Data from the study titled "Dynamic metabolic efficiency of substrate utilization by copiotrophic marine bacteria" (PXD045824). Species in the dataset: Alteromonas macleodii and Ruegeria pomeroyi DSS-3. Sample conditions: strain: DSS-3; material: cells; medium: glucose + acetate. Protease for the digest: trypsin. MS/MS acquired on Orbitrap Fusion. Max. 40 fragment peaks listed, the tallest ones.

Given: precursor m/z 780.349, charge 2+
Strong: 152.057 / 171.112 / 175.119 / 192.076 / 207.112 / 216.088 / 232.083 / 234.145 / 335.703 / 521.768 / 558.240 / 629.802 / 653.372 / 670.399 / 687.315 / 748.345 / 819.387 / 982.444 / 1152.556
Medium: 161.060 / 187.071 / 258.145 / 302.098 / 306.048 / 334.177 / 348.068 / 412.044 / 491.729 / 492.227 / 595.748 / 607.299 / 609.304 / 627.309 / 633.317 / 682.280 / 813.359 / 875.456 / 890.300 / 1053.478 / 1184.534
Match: ADDTDGEADPERIR
Confidence in the match: fairly confident
Other contenders: none found
Modified residues: none | Calculated mass: 1558.6859 Da | Matched intensity: 28% | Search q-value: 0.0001 | From protein: TPR domain protein (SPO0317, Q5LX99)
Peak labels: 175.119 (y1) | 670.399 (y5) | 521.768 (y9^2+) | 629.802 (y11^2+) | 687.315 (y12^2+) | 187.071 (b2) | 302.098 (b3) | 890.300 (b9) | 653.372 (y5-NH3)